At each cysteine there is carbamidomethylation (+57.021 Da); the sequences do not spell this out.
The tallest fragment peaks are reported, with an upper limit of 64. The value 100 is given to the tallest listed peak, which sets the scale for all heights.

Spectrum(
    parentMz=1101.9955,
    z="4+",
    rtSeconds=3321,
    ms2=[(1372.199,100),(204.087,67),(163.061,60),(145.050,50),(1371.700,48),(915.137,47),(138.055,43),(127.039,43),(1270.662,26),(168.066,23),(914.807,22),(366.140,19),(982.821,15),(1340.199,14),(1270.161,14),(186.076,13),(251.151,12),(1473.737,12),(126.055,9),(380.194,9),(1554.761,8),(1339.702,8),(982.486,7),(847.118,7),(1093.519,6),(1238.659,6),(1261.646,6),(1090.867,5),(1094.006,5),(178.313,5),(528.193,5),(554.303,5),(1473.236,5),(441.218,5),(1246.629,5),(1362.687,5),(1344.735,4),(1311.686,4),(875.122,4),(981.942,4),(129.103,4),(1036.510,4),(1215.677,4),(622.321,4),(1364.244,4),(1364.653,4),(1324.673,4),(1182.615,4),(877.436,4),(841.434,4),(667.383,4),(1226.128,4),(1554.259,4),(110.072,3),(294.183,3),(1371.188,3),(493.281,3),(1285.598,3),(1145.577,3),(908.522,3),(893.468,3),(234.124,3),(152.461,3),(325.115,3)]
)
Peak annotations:
294.183  y2+ +FK
441.218  y3+ +M[Oxidation]
554.303  y4+ +L
667.383  y5+ +L
908.522  y7+ +QI
1344.735  y11+
251.151  b2+ +LH
380.194  b3+ +E
493.281  b4+ +L
622.321  b5+ +E
129.103  y1-H2O+
893.468  y15-H2O++
138.055  oxonium HexNAc fragment
168.066  oxonium HexNAc-2H2O
186.076  oxonium HexNAc-H2O
204.087  oxonium HexNAc
366.140  oxonium HexHexNAc
528.193  oxonium Hex2HexNAc
847.118  Y0+++
914.807  Y1+++
982.486  Y2+++
1036.510  Y3+++
1270.161  Y0++
1371.700  Y1++
1473.236  Y2++
1554.259  Y3++
110.072  imm H
915.137  Y1+++ iso1
982.821  Y2+++ iso1
1270.662  Y0++ iso1
1372.199  Y1++ iso1
1473.737  Y2++ iso1
1554.761  Y3++ iso1
ID: LHELEN[Glycan:HexNAc2Hex9]CSVIEGHLQILLM[Oxidation]FK via the M+1 peak, 0.90
Mods: an N-glycan of composition HexNAc2Hex9 on N6 and oxidation on M19
Elemental formula: C183H299N31O88S2
Species: Homo sapiens
Observed mass: 4403.953 Da (M+1 peak)
Residues the ladder does not order: L1-H2, N6-I10, E11-L14, Q15-I16, F20-K21

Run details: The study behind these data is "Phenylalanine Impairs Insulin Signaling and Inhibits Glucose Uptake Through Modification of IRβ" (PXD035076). The biological source of the sample is Homo sapiens. Recorded for this sample: strain: HepG2; material: cells; genotype: ectopic expression of FLAG-tagged insulin receptor; extract: anti-FLAG immunoprecipitation of insulin receptor, on-bead trypsin digest. Enzymatic digestion was performed using trypsin. Setup: Orbitrap Fusion Lumos, HCD.